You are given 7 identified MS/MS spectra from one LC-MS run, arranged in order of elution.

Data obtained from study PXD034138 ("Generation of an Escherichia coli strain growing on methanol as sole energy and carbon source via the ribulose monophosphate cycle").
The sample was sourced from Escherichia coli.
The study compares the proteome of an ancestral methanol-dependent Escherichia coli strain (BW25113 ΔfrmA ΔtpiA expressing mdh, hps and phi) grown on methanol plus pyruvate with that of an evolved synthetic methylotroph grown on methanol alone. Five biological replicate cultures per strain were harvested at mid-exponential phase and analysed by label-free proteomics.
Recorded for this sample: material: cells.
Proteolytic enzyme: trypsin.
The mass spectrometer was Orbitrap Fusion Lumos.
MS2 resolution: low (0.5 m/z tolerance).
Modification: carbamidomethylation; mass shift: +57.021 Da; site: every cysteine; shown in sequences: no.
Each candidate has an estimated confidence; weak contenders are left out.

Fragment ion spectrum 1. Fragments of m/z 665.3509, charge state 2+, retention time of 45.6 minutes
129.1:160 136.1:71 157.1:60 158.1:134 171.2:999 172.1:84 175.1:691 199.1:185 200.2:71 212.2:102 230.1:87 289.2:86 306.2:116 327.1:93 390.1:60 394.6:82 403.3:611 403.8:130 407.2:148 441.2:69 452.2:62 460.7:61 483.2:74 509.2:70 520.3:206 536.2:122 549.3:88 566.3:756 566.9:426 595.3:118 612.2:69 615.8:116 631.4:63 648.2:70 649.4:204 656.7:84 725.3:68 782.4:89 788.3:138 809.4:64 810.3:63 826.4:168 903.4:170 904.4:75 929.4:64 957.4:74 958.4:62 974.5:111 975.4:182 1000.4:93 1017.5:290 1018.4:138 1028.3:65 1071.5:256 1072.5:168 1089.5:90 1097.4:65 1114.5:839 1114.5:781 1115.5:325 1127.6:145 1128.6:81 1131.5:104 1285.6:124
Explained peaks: 175.1 = y1, 306.2 = y2, 407.2 = y3, 520.3 = y4, 649.4 = y5, 403.3 = y6^2, 460.7 = y7^2, 1131.5 = y9, 566.3 = y9^2, 615.8 = y10^2, 199.1 = b2, 157.1 = y1-H2O, 158.1 = y1-NH3, 289.2 = y2-NH3, 390.1 = y3-NH3, 631.4 = y5-H2O, 788.3 = y6-NH3, 903.4 = y7-NH3, 1017.5 = y8-NH3, 171.2 = a2, 1127.6 = a10, 656.7 = p-H2O^2, 904.4 = y7-NH3 isotope, 1018.4 = y8-NH3 isotope
Top hit: VVPNDREITMR
Match confidence: very strong
Other possibilities: none close
Protein: Aspartate-semialdehyde dehydrogenase (asd, P0A9R0); Residues the ladder does not order: P3-N4

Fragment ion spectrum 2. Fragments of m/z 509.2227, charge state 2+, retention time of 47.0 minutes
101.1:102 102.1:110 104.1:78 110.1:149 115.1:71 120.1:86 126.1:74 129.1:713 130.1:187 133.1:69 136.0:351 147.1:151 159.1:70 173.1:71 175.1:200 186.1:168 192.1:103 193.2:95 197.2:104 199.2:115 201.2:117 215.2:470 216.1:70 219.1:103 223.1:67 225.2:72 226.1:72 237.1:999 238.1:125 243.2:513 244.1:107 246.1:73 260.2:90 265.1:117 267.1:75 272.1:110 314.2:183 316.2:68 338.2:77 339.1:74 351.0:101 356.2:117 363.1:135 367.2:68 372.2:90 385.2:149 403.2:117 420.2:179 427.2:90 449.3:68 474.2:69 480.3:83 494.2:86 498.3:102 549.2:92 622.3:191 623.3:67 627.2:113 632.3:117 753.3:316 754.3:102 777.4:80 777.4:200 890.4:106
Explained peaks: 147.1 = y1, 260.2 = y2, 420.2 = y3, 622.3 = y5, 753.3 = y6, 265.1 = b2, 129.1 = y1-H2O, 243.2 = y2-NH3, 403.2 = y3-NH3, 237.1 = a2, 104.1 = M immonium, 136.0 = Y immonium, 623.3 = y5 isotope, 754.3 = y6 isotope
Top hit: TYMSDCLK
Match confidence: very strong
Other possibilities: none close
Protein: Phosphate starvation-inducible protein PsiF (psiF, P0AFM4); Residues the ladder does not order: T1-Y2, S4-D5

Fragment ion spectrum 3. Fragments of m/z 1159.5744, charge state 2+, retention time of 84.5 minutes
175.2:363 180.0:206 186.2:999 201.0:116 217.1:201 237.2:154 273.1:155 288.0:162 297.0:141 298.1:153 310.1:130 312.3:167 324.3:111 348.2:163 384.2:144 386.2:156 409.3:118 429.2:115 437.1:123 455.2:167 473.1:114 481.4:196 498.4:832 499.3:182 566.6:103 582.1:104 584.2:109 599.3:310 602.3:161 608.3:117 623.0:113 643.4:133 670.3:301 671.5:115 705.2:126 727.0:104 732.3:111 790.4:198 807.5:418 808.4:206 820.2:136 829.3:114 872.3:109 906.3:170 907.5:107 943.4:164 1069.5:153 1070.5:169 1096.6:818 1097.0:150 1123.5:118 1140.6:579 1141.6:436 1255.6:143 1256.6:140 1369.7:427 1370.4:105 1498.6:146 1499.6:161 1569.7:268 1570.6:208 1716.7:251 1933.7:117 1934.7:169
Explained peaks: 175.2 = y1, 288.0 = y2, 498.4 = y4, 599.3 = y5, 670.3 = y6, 807.5 = y7, 906.3 = y8, 1069.5 = y9, 1140.6 = y10, 1255.6 = y11, 1369.7 = y12, 1498.6 = y13, 1569.7 = y14, 1716.7 = y15, 201.0 = b2, 386.2 = b4, 473.1 = b5, 602.3 = b6, 820.2 = b8, 384.2 = y3-NH3, 790.4 = y7-NH3, 1123.5 = y10-NH3, 455.2 = b5-H2O, 584.2 = b6-H2O, 732.3 = b7-NH3, 499.3 = y4 isotope, 671.5 = y6 isotope, 808.4 = y7 isotope, 1141.6 = y10 isotope, 1256.6 = y11 isotope, 1499.6 = y13 isotope, 1570.6 = y14 isotope
Top hit: AEGKSEFAENDAYVHATPLIR
Match confidence: very strong
Other possibilities: none close
Protein: Dihydrolipoyllysine-residue acetyltransferase component of pyruvate dehydrogenase complex (aceF, P06959); Residues the ladder does not order: A1-E2, G3-K4, P18-L19

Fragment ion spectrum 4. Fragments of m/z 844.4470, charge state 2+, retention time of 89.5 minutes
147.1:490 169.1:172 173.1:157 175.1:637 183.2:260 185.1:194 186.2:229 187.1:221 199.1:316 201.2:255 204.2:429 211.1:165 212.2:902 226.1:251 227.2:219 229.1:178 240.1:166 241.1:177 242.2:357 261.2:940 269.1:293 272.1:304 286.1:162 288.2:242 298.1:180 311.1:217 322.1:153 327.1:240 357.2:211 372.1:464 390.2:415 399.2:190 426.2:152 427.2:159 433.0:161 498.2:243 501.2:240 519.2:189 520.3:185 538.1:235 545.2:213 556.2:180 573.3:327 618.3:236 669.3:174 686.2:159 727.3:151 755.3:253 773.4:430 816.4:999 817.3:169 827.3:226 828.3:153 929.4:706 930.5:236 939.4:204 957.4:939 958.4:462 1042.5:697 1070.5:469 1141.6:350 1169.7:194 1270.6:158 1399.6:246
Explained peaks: 147.1 = y1, 204.2 = y2, 261.2 = y3, 390.2 = y4, 519.2 = y5, 618.3 = y6, 286.1 = b2, 357.2 = b3, 573.3 = b5, 686.2 = b6, 773.4 = b7, 957.4 = b9, 1070.5 = b10, 1169.7 = b11, 186.2 = y2-H2O, 501.2 = y5-H2O, 269.1 = b2-NH3, 426.2 = b4-H2O, 427.2 = b4-NH3, 556.2 = b5-NH3, 669.3 = b6-NH3, 939.4 = b9-H2O, 958.4 = b9 isotope
Top hit: ERASEISALIVEEGGK
Match confidence: very strong
Other possibilities: none close
Protein: Lactaldehyde dehydrogenase (aldA, P25553); Residues the ladder does not order: E1-R2, S4-E5, A8-L9

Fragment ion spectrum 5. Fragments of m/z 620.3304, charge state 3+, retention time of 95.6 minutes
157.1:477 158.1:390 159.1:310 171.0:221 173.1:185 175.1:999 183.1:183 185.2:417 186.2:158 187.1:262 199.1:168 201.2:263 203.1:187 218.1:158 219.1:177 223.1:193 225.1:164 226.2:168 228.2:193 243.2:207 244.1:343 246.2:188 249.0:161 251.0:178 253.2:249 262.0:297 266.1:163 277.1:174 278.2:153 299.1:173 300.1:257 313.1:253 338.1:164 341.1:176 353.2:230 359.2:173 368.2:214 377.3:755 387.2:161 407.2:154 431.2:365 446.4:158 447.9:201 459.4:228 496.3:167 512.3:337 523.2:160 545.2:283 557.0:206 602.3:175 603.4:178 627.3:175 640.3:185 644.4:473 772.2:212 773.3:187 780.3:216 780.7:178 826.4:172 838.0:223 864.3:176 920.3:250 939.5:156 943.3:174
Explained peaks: 175.1 = y1, 431.2 = y3, 545.2 = y4, 644.4 = y5, 773.3 = y6, 387.2 = y6^2, 780.3 = y12^2, 838.0 = y13^2, 185.2 = b2, 300.1 = b3, 939.5 = b8, 627.3 = y5-NH3, 157.1 = a2
Top hit: IADLRLEQFEVNQQR
Match confidence: very strong
Other possibilities: none close
Protein: Mechanosensitive channel MscK (mscK, P77338); Residues the ladder does not order: I1-A2, L4-Q8

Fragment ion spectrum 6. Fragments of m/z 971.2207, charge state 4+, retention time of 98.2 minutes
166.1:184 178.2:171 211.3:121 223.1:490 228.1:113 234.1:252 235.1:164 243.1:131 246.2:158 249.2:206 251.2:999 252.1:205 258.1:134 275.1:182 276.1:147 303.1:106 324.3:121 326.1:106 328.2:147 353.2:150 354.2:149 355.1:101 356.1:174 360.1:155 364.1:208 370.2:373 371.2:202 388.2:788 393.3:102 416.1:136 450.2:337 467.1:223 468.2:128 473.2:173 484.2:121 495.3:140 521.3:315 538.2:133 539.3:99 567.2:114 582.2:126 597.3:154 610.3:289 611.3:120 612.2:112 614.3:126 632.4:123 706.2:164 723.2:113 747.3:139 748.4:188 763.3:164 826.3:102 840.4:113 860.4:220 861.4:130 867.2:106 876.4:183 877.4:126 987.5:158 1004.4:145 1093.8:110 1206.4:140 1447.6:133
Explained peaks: 246.2 = y2, 393.3 = y3, 450.2 = y4, 521.3 = y5, 748.4 = y7, 876.4 = y9, 1004.4 = y10, 388.2 = b3, 632.4 = b5, 860.4 = b7, 228.1 = y2-H2O, 987.5 = y10-NH3, 370.2 = b3-H2O, 614.3 = b5-H2O, 223.1 = a2, 360.1 = a3, 251.2 = b2 or b4^2, 861.4 = b7 isotope, 877.4 = y9 isotope
Top hit: LHHIMLDIHHACVEHGGEGEQTNYVQGANIAGFVK
Match confidence: strong
Other possibilities: none close
Protein: NADP-specific glutamate dehydrogenase (gdhA, P00370); Residues the ladder does not order: L1-H3, I4-M5, L6-D7, I8-V25, G27-A28, N29-I30, V34-K35

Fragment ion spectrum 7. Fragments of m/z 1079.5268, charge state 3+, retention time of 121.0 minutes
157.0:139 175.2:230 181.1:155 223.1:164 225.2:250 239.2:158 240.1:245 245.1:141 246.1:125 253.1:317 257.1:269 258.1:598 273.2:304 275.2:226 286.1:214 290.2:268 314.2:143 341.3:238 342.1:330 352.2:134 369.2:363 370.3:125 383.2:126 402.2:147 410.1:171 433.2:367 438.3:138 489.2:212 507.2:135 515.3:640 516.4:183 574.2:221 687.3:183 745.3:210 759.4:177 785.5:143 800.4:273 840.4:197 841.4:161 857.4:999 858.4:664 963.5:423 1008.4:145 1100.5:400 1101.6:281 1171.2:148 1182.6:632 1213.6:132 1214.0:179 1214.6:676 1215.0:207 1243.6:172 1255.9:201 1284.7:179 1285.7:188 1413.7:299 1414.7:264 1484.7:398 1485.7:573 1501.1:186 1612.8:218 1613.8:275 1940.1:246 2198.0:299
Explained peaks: 275.2 = y2, 438.3 = y3, 963.5 = y17^2, 1484.7 = y26^2, 369.2 = b3, 857.4 = b7, 1182.6 = b10, 1214.6 = b21^2, 257.1 = y2-H2O, 258.1 = y2-NH3, 507.2 = y4-H2O, 253.1 = b2-NH3, 352.2 = b3-NH3, 341.3 = a3, 840.4 = b7-NH3 or y15-H2O^2, 1255.9 = b22-H2O^2 or b22-NH3^2, 370.3 = b3 isotope, 858.4 = b7 isotope
Top hit: RLVPFEDLPDEEVGSRELDDDTLASYQK
Match confidence: strong
Other possibilities: none close
Protein: Glutamate synthase [NADPH] large chain (gltB, P09831); Residues the ladder does not order: R1-L2, P4-D7, L8-D10, E12-D21, T22-S25, Q27-K28